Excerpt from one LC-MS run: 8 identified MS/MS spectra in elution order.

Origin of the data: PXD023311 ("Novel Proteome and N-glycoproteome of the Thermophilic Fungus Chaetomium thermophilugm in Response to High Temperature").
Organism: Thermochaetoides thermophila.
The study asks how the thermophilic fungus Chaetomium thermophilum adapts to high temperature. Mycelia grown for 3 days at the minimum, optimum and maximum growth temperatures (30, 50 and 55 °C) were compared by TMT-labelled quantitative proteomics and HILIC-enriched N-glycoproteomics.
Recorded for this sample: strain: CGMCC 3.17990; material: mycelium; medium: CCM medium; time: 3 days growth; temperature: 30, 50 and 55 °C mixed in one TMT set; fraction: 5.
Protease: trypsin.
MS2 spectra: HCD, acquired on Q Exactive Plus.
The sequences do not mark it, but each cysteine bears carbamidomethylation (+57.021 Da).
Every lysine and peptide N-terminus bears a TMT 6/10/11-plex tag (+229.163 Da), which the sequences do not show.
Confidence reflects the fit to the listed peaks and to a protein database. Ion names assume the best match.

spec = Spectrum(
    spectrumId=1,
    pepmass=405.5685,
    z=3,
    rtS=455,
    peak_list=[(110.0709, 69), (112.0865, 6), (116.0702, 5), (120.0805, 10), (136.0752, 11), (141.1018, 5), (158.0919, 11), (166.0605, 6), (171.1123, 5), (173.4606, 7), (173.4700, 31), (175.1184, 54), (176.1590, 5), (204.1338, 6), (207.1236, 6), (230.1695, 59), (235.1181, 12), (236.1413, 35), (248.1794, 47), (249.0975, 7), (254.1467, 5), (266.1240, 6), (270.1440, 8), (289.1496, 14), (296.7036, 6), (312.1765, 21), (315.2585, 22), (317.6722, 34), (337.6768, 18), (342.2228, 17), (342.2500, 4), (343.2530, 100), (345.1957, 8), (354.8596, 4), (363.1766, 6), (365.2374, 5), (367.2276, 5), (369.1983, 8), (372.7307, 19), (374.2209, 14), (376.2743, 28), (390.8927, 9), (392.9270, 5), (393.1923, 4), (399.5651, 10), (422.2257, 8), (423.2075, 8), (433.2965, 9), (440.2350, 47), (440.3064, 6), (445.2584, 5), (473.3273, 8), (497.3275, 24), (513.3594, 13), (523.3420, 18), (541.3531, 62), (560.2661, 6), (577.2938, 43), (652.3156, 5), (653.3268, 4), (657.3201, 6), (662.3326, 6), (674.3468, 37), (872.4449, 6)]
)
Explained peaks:
- 175.1184: y1
- 312.1765: y2
- 440.2350: y3
- 577.2938: y4
- 289.1496: y4++
- 674.3468: y5
- 337.6768: y5++
- 872.4449: y7
- 343.2530: b1
- 440.3064: b2
- 541.3531: b3
- 158.0919: y1-NH3
- 422.2257: y3-H2O
- 423.2075: y3-NH3
- 560.2661: y4-NH3
- 657.3201: y5-NH3
- 523.3420: b3-H2O
- 315.2585: a1
- 513.3594: a3
- 399.5651: precursor-H2O+++
- 207.1236: int(PH-CO)
- 235.1181: int(PH)
- 266.1240: int(HQ)
- 363.1766: int(PHQ)
- 110.0709: Imm-H
- 112.0865: Imm-R-NH3
- 230.1695: intact tag
Ranked matches:
- IPTPHQHR (confidence 99%)
Molecular formula: C51[13C]4H88N17[15N]O13 | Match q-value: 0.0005 | Order not fixed by the main ion series: none

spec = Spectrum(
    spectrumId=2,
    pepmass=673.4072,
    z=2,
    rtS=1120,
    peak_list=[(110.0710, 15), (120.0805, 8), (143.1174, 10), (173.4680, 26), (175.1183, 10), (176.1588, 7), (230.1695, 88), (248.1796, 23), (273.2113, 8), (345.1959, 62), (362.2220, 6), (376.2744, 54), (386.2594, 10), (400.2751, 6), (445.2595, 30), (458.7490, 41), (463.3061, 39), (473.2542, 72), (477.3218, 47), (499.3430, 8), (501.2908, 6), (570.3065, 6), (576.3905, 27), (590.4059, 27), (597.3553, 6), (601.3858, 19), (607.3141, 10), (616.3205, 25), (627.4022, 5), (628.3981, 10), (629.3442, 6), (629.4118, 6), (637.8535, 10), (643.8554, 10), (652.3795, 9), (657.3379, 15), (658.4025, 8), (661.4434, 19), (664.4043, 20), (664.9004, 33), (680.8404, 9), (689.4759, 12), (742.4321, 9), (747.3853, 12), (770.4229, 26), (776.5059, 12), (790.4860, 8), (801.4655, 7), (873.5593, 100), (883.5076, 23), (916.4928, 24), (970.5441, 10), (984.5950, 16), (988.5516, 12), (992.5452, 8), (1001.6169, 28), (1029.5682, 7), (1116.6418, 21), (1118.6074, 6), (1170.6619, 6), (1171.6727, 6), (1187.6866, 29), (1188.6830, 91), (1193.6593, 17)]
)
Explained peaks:
- 376.2744: y1
- 463.3061: y2
- 576.3905: y3
- 689.4759: y4
- 776.5059: y5
- 873.5593: y6
- 1001.6169: y7
- 345.1959: b1
- 473.2542: b2
- 570.3065: b3
- 657.3379: b4
- 770.4229: b5
- 883.5076: b6
- 970.5441: b7
- 984.5950: y7-NH3
- 445.2595: a2
- 629.3442: a4
- 742.4321: a5
- 664.4043: precursor-H2O++
- 230.1695: intact tag
Ranked matches:
- DQPSLLSK (confidence 99%)
Molecular formula: C54[13C]8H106N12[15N]2O18 | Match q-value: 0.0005 | Order not fixed by the main ion series: none

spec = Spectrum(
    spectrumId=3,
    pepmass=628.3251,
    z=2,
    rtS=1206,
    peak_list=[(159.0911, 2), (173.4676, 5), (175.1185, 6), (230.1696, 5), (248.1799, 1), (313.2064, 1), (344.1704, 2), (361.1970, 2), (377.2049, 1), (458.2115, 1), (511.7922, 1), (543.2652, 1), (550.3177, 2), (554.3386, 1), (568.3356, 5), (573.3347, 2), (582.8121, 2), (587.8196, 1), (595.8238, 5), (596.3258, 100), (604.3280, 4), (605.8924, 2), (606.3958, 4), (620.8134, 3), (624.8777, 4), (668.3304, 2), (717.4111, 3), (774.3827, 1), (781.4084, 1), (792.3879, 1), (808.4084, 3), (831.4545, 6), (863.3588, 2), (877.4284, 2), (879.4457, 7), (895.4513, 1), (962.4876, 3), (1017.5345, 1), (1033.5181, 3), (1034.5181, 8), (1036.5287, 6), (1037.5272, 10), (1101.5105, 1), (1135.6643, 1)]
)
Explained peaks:
- 175.1185: y1
- 361.1970: y2
- 808.4084: y6
- 879.4457: y7
- 377.2049: b1
- 668.3304: b4
- 781.4084: b5
- 895.4513: b6
- 344.1704: y2-NH3
- 458.2115: y3-NH3
- 604.3280: b4-CH4SO
- 717.4111: b5-CH4SO
- 831.4545: b6-CH4SO
- 1017.5345: b7-CH4SO
- 596.3258: precursor-CH4SO++
- 159.0911: Imm-W
- 230.1696: intact tag
Ranked matches:
- M[Oxidation]AGYINWR (confidence 90%)
Molecular formula: C54[13C]4H87N14[15N]O14S | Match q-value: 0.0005 | Order not fixed by the main ion series: G3-Y4

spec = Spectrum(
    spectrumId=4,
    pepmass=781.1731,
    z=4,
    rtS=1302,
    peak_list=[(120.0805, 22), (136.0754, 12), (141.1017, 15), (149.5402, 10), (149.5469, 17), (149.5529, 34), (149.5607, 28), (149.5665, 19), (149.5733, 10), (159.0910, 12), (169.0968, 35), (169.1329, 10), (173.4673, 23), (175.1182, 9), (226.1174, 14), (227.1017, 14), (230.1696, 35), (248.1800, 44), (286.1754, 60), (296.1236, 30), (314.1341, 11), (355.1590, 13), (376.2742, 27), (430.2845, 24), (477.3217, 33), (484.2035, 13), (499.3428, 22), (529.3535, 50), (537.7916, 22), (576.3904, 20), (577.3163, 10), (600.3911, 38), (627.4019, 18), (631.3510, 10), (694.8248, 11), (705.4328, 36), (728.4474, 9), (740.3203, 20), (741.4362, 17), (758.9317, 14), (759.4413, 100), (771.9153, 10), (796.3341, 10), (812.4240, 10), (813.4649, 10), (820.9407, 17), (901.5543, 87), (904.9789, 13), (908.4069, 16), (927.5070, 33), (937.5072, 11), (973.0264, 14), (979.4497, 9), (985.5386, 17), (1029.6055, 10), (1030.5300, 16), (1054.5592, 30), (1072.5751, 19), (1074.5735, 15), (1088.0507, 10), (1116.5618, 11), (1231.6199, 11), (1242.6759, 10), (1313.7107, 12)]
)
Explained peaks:
- 376.2742: y1
- 477.3217: y2
- 576.3904: y3
- 705.4328: y4
- 901.5543: y6
- 1029.6055: y7
- 820.9407: y12++
- 904.9789: y14++
- 759.4413: b5
- 985.5386: b7
- 1072.5751: b8
- 1242.6759: b10
- 1313.7107: b11
- 812.4240: y12-NH3++
- 741.4362: b5-H2O
- 1054.5592: b8-H2O
- 296.1236: int(PES-H2O)
- 314.1341: int(PES)
- 355.1590: int(PQE)
- 484.2035: int(PQEE)
- 740.3203: int(PQEEQQ)
- 230.1696: intact tag
Ranked matches:
- LVESTPESVAAPAPQEEQQPVEVTK (confidence 98%)
Molecular formula: C131[13C]8H227N31[15N]2O47 | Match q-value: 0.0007 | Order not fixed by the main ion series: L1-T5, P6-E7, V9-A10, P12-A13, P14-Q18, P20-V21

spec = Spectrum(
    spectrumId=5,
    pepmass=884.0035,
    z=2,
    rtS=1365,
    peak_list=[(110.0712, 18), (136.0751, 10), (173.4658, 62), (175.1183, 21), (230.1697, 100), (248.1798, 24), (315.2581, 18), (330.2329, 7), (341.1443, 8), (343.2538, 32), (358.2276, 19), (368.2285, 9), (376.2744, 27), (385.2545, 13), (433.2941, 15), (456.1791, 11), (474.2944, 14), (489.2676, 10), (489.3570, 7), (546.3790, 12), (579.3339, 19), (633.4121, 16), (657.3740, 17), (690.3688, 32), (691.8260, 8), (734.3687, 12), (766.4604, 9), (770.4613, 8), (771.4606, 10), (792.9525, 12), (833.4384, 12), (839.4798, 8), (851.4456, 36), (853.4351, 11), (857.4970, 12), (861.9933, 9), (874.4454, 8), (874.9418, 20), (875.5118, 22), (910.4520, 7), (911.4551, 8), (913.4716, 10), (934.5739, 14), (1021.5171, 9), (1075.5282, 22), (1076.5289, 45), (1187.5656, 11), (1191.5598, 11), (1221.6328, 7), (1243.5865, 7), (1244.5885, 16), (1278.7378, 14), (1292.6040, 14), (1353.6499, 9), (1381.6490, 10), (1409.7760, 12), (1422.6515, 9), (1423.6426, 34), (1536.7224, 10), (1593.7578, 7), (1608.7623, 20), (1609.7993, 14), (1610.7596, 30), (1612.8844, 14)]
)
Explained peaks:
- 376.2744: y1
- 433.2941: y2
- 546.3790: y3
- 633.4121: y4
- 934.5739: y7
- 1278.7378: y11
- 1409.7760: y12
- 358.2276: b1
- 489.2676: b2
- 734.3687: b5
- 833.4384: b6
- 1021.5171: b8
- 1221.6328: b10
- 330.2329: a1
- 230.1697: intact tag
Ranked matches:
- QMSGTVTSLSLGK (confidence 99%)
Molecular formula: C70[13C]8H137N17[15N]2O24S | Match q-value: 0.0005 | Order not fixed by the main ion series: S3-T5, T7-S8

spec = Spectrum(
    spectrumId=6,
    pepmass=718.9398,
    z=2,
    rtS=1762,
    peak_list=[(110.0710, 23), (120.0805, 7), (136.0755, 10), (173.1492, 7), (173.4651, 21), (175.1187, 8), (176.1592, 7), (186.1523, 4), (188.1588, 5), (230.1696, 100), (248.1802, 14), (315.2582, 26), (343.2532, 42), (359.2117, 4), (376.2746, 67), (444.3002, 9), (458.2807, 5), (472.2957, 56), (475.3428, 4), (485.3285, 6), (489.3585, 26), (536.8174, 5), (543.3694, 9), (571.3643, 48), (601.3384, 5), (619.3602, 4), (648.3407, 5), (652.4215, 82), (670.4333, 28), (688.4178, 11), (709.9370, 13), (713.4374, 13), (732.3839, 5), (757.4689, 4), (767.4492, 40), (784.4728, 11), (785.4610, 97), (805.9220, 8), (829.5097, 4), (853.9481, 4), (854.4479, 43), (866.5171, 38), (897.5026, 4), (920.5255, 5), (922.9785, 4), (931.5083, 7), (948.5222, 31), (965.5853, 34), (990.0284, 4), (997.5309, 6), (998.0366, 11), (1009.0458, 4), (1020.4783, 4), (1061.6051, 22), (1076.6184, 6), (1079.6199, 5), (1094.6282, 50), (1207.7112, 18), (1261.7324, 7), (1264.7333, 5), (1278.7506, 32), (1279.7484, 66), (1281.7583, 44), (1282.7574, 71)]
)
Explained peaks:
- 376.2746: y1
- 489.3585: y2
- 652.4215: y3
- 767.4492: y4
- 866.5171: y5
- 965.5853: y6
- 1094.6282: y7
- 343.2532: b1
- 472.2957: b2
- 571.3643: b3
- 670.4333: b4
- 785.4610: b5
- 948.5222: b6
- 1061.6051: b7
- 1076.6184: y7-H2O
- 315.2582: a1
- 444.3002: a2
- 543.3694: a3
- 757.4689: a5
- 920.5255: a6
- 709.9370: precursor-H2O++
- 136.0755: Imm-Y
- 230.1696: intact tag
Ranked matches:
- IEVVDYLK (confidence 99%)
Molecular formula: C62[13C]8H115N11[15N]2O18 | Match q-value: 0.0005 | Order not fixed by the main ion series: none

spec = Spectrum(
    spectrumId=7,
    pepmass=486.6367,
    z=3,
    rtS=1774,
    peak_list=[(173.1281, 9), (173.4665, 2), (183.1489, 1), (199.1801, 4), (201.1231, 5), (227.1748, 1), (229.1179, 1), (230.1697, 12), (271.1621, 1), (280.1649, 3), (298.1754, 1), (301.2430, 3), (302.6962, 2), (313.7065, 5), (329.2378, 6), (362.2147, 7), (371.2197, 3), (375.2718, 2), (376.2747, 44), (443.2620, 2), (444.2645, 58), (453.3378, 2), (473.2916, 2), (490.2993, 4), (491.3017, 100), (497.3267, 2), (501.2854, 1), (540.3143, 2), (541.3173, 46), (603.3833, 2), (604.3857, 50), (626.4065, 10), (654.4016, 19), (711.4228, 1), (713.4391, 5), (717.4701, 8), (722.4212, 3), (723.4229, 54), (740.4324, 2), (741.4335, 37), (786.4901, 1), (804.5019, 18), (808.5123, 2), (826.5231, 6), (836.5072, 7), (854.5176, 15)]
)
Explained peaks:
- 376.2747: y1
- 491.3017: y2
- 604.3857: y3
- 302.6962: y3++
- 717.4701: y4
- 804.5019: y5
- 329.2378: b1
- 444.2645: b2
- 541.3173: b3
- 654.4016: b4
- 741.4335: b5
- 854.5176: b6
- 473.2916: y2-H2O
- 786.4901: y5-H2O
- 723.4229: b5-H2O
- 836.5072: b6-H2O
- 301.2430: a1
- 626.4065: a4
- 713.4391: a5
- 826.5231: a6
- 173.1281: int(IS-CO)
- 199.1801: int(LI-CO)
- 201.1231: int(IS)
- 227.1748: int(LI)
- 229.1179: int(ID)
- 280.1649: int(PIS-H2O)
- 298.1754: int(PIS)
- 230.1697: intact tag
Ranked matches:
- VDPISLIDK (confidence 99%)
Molecular formula: C61[13C]8H118N12[15N]2O19 | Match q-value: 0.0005 | Order not fixed by the main ion series: none

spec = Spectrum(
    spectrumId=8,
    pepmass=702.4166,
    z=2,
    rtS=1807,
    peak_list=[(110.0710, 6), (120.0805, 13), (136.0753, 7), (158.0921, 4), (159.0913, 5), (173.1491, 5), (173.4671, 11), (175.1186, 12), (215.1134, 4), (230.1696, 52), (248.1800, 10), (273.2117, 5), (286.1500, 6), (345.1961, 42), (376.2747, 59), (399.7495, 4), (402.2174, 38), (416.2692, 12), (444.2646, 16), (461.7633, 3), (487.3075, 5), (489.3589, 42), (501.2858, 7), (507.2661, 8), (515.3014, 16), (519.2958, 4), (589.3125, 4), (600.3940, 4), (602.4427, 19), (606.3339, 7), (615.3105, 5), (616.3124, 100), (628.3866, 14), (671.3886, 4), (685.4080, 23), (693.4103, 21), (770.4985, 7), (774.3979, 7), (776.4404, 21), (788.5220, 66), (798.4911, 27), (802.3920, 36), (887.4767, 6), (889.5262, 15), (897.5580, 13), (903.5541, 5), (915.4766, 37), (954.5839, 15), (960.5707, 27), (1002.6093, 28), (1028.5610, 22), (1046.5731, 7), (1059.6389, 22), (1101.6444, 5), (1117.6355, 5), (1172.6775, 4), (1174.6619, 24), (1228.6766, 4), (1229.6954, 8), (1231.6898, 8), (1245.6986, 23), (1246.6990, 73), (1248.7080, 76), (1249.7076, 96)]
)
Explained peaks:
- 175.1186: y1
- 507.2661: y5
- 606.3339: y6
- 776.4404: y8
- 889.5262: y9
- 1002.6093: y10
- 1117.6355: y11
- 402.2174: b2
- 515.3014: b3
- 628.3866: b4
- 685.4080: b5
- 798.4911: b6
- 897.5580: b7
- 954.5839: b8
- 1101.6444: b9
- 1172.6775: b10
- 1229.6954: b11
- 158.0921: y1-NH3
- 215.1134: y2-NH3
- 286.1500: y3-NH3
- 589.3125: y6-NH3
- 487.3075: a3
- 600.3940: a4
- 770.4985: a6
- 693.4103: precursor-H2O++
- 120.0805: Imm-F
- 230.1696: intact tag
Ranked matches:
- GDIIGIVGFAGR (confidence 90%)
Molecular formula: C61[13C]4H107N16[15N]O17 | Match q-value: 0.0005 | Order not fixed by the main ion series: none